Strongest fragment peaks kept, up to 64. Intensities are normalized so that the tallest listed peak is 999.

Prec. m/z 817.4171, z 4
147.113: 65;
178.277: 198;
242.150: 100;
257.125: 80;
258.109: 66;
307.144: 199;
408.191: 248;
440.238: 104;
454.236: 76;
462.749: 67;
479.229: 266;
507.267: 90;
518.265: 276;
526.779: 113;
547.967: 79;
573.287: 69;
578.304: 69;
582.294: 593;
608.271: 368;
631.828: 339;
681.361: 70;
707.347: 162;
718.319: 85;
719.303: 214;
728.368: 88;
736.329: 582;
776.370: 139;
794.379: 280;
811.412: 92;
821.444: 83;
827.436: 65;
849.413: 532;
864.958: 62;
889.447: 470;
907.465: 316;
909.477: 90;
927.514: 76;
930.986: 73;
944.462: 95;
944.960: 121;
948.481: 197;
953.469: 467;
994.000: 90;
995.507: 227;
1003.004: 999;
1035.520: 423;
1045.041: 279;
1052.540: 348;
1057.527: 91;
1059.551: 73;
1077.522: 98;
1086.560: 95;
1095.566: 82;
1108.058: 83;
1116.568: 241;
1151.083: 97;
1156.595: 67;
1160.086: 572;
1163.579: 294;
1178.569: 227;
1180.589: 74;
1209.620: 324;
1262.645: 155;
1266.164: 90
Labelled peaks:
- y(1), 147.113
- y(2), 307.144
- y(3), 408.191
- y(4), 479.229
- y(5), 608.271
- y(6), 736.329
- y(7), 849.413
- y(8), 948.481
- y(9), 1077.522
- y(10), 1178.569
- y(15) 2+, 889.447
- y(16) 2+, 953.469
- y(17) 2+, 1003.004
- y(18) 2+, 1052.540
- y(19) 2+, 1116.568
- y(20) 2+, 1180.589
- b(5), 507.267
- b(6), 578.304
- b(7), 707.347
- b(8), 794.379
- b(9), 907.465
- b(9) 2+, 454.236
- b(10), 1035.520
- b(10) 2+, 518.265
- b(11), 1163.579
- b(11) 2+, 582.294
- b(12), 1262.645
- b(12) 2+, 631.828
- b(13) 2+, 681.361
- b(17) 2+, 930.986
- b(18) 2+, 995.507
- b(19) 2+, 1045.041
- b(20) 2+, 1095.566
- b(21) 2+, 1160.086
- b(22) 2+, 1209.620
- b(23) 2+, 1266.164
- y(6)-H2O, 718.319
- y(6)-NH3, 719.303
- y(16)-H2O 2+, 944.462
- y(16)-NH3 2+, 944.960
- y(17)-H2O 2+, 994.000
- y(19)-NH3 2+, 1108.058
- b(8)-H2O, 776.370
- b(11)-H2O 2+, 573.287
- b(20)-H2O 2+, 1086.560
- b(21)-H2O 2+, 1151.083
- int. LQ, 242.150
- int. QQ, 257.125
- int. QE, 258.109
Match: AAQVHAESLQQVVQSQREVTEVLQEATC[Carbamidomethyl]K (99%)
Mods: carbamidomethylation on C28; Error: +1.0 ppm; Share of listed intensity explained: 90%; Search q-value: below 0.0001; Protein: Centrosome-associated protein 350 (CEP350, Q5VT06); Protein positions: 1405-1433; Organism: Homo sapiens; Precursor neutral mass: 3265.639 Da; Stretches of unproven order: A1-H5, S15-R17

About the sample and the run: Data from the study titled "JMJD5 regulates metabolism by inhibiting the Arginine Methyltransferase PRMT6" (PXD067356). Organisms in this study: Homo sapiens and Mus musculus. Conditions of this sample: genotype: JMJD5 wild type. The proteins were cleaved with trypsin. Acquisition: HCD on Orbitrap Fusion Lumos.